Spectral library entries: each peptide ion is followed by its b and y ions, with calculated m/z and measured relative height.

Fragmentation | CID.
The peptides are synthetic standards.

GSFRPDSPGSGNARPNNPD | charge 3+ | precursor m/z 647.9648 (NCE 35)
231.098; 20 y2,
345.140; 1 y3,
477.723; 2 y9++,
494.728; 5 b10++,
523.239; 4 b11++,
556.236; 19 y5,
580.260; 8 b12++,
598.276; 8 y12++,
615.779; 11 b13++,
660.310; 2 b6,
693.829; 35 b14++,
712.337; 10 y6,
747.342; 5 b7,
783.374; 4 y7,
799.377; 14 b16++,
856.398; 100 b17++,
897.417; 2 y8,
954.439; 1 y9,
988.448; 1 b10

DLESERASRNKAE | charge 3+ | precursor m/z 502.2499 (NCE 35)
148.060; 2 y1,
219.098; 2 y2,
229.118; 9 b2,
358.161; 2 b3,
388.206; 1 y7++,
444.707; 3 b8++,
461.235; 1 y4,
466.257; 20 y8++,
522.757; 1 b9++,
530.778; 4 y9++,
574.235; 42 b5,
579.779; 2 b10++,
638.816; 100 y11++,
643.826; 25 b11++,
679.345; 24 b12++,
695.358; 3 y12++

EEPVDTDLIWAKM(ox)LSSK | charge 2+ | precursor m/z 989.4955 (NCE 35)
321.177; 1 y3,
434.261; 2 y4,
570.241; 2 b5,
581.296; 5 y5,
596.842; 2 y10++,
671.288; 1 b6,
704.879; 9 y12++,
709.391; 8 y6,
762.392; 7 y13++,
780.428; 15 y7,
786.315; 3 b7,
811.927; 1 y14++,
829.411; 3 b14++,
860.453; 100 y15++,
872.927; 2 b15++,
899.399; 5 b8,
916.443; 7 b16++,
924.974; 5 y16++,
966.508; 43 y8,
1012.483; 6 b9,
1079.592; 11 y9,
1192.676; 13 y10,
1198.563; 4 b10,
1269.600; 3 b11,
1307.703; 5 y11,
1397.695; 1 b12,
1408.750; 10 y12,
1523.777; 5 y13,
1657.814; 2 b14,
1719.899; 1 y15,
1744.846; 1 b15

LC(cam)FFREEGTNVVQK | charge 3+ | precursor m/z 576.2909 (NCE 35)
274.122; 10 b2,
275.171; 2 y2,
374.240; 2 y3,
421.190; 2 b3,
473.308; 1 y4,
491.726; 4 b7++,
568.259; 1 b4,
587.351; 1 y5,
627.782; 1 b10++,
653.841; 12 y11++,
677.316; 2 b11++,
688.399; 1 y6,
727.375; 100 y12++,
745.420; 5 y7,
790.880; 1 b13++,
807.391; 18 y13++

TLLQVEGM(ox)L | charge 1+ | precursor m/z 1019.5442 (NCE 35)
328.223; 3 b3,
336.159; 4 y3,
456.282; 8 b4,
465.201; 7 y4,
555.350; 40 b5,
564.270; 43 y5,
684.393; 41 b6,
692.328; 39 y6,
741.414; 27 b7,
805.412; 56 y7,
888.450; 100 b8,
918.496; 2 y8

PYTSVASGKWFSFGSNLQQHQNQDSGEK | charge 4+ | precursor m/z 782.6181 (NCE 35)
261.123; 5 b2,
362.171; 6 b3,
420.209; 10 y4,
449.203; 3 b4,
521.731; 5 y9++,
535.236; 1 y5,
538.249; 1 y14+++,
539.272; 3 b10++,
548.271; 5 b5,
557.256; 1 y15+++,
585.760; 2 y10++,
606.279; 9 y16+++,
612.806; 6 b11++,
619.309; 6 b6,
635.289; 3 y17+++,
649.790; 5 y11++,
656.322; 4 b12++,
663.294; 2 y6,
684.312; 3 y18+++,
706.341; 11 b7,
729.856; 5 b13++,
746.338; 13 y19+++,
758.367; 5 b14++,
763.362; 9 b8,
806.869; 14 y14++,
808.044; 19 y21+++,
822.393; 3 b22+++,
835.380; 61 y15++,
837.055; 23 y22+++,
858.904; 2 b16++,
860.734; 86 y23+++,
865.079; 3 b23+++,
891.457; 8 b9,
893.756; 25 y24+++,
903.421; 6 b24+++,
905.396; 5 y8,
908.914; 35 y16++,
915.446; 5 b17++,
922.767; 34 y25+++,
932.432; 2 b25+++,
951.439; 9 b26+++,
952.430; 56 y17++,
956.450; 100 y26+++,
979.476; 2 b18++,
994.453; 3 b27+++,
1010.804; 27 y27+++,
1025.964; 26 y18++,
1042.455; 7 y9,
1043.505; 3 b19++,
1077.536; 4 b10,
1119.004; 7 y19++,
1170.513; 2 y10,
1183.051; 1 y20++,
1224.605; 5 b11,
1290.597; 2 y23++,
1298.572; 1 y11,
1311.637; 2 b12

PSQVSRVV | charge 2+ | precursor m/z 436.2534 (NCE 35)
185.092; 25 b2,
217.155; 5 y2,
313.151; 29 b3,
328.180; 32 b6++,
344.211; 9 y6++,
373.256; 11 y3,
377.714; 100 b7++,
387.727; 15 y7++,
412.219; 33 b4,
460.288; 76 y4,
499.251; 3 b5,
559.356; 78 y5,
655.352; 13 b6,
687.415; 74 y6,
754.421; 9 b7,
774.447; 38 y7